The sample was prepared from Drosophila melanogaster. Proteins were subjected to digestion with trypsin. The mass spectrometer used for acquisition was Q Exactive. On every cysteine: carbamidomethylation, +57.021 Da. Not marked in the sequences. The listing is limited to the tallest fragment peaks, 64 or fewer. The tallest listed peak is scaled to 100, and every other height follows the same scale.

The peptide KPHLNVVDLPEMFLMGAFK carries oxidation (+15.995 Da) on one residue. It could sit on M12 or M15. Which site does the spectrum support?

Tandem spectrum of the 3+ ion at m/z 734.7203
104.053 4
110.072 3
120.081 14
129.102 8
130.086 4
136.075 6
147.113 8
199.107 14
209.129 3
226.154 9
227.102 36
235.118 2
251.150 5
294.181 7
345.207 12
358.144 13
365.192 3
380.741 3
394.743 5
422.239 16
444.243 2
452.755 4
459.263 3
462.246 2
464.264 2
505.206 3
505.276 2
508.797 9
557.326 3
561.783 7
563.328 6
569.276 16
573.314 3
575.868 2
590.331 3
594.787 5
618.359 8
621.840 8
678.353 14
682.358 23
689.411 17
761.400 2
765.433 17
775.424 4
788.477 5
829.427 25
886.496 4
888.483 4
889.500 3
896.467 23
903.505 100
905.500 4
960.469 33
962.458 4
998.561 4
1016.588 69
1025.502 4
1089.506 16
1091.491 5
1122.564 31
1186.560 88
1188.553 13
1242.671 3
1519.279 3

The location is M15: KPHLNVVDLPEMFLM[Oxidation]GAFK. With the modification on M15 there is a fit to y5 at 569.276, y6 at 682.358 and y7 at 829.427; with it on M12 there is not.

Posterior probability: 0.99
Peak assignments:
- 903.505: b8
- 1186.560: y10
- 1016.588: b9
- 227.102: PE internal
- 960.469: y8
- 1122.564: y10-CH4SO
- 829.427: y7
- 896.467: y8-CH4SO
- 682.358: y6
- 689.411: b6
- 765.433: y7-CH4SO
- 569.276: y5
- 422.239: y4
- 1089.506: y9
- 199.107: PE-CO internal
- 120.081: F immonium
- 678.353: b12-H2O++
- 358.144: PEM internal
- 345.207: b6++
- 508.797: b9++
- 226.154: b2
- 618.359: y6-CH4SO
- 621.840: b11++
- 147.113: y1
- 129.102: y1-H2O
- 294.181: y2
- 251.150: HL internal
- 394.743: b7++
- 788.477: b7
- 104.053: M immonium
- 130.086: y1-NH3
- 1242.671: b11
- 110.072: H immonium
- 590.331: b5
- 573.314: b5-NH3
- 557.326: b10++
- 209.129: b2-NH3
- 365.192: HLN internal
- 464.264: HLNV internal
- 505.276: y5-CH4SO
- 235.118: PH internal
- 462.246: PHLN internal